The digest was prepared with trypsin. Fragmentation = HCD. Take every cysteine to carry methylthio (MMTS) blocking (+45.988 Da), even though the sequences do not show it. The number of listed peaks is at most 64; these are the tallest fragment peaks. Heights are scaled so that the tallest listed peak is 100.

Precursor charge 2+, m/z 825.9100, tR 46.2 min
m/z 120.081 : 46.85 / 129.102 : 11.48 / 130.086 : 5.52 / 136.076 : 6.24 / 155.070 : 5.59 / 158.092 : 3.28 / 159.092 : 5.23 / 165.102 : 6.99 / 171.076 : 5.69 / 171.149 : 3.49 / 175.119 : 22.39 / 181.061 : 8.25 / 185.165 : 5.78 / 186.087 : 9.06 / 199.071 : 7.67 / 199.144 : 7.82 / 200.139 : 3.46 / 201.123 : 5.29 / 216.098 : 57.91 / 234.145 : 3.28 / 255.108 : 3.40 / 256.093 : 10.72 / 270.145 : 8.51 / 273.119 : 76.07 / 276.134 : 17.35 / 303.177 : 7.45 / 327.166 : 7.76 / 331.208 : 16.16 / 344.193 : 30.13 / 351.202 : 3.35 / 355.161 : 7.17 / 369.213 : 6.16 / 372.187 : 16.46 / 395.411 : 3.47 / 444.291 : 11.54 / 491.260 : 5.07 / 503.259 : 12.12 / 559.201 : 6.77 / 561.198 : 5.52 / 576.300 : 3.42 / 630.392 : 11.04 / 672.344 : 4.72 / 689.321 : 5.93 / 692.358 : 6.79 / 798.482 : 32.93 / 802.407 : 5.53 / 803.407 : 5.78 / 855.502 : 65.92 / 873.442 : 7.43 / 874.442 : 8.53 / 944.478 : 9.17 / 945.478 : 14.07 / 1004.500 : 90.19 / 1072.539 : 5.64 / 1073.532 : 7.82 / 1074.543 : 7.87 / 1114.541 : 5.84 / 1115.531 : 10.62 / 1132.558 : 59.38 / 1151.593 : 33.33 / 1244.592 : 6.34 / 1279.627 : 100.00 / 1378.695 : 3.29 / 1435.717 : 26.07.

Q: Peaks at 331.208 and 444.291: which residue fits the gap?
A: The spacing comes out at 113.083. That corresponds to leucine or isoleucine (L/I), residue mass 113.084.

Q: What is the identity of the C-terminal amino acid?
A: Arginine, written R.

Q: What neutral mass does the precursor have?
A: Computed: 1649.805 Da. Method: (m/z − 1.00728) × 2.

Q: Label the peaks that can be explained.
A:
175.119: y1 +R
331.208: y3 +GV
444.291: y4 +I
630.392: y6 +SV
798.482: y8 +PA
855.502: y9 +G
1004.500: y10 +C
1132.558: y11 +Q
1279.627: y12 +F
1378.695: y13 +V
1435.717: y14 +G
216.098: b2 +SQ
273.119: b3 +G
372.187: b4 +V
158.092: y1-NH3
1114.541: y11-H2O
1115.531: y11-NH3
199.071: b2-NH3
255.108: b3-H2O
256.093: b3-NH3
355.161: b4-NH3
344.193: a4
186.087: QG internal
276.134: FQ internal
120.081: F immonium

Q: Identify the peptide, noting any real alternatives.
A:
#1 SQGVFQCGPASVIGVR: very strong

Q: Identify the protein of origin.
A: Protein-glutamine gamma-glutamyltransferase E (TGM3, Q08188, Homo sapiens), residues 361 to 376.

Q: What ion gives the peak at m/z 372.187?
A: At m/z 372.187: b4, corresponding to the first 4 residues (SQGV), charge 1+.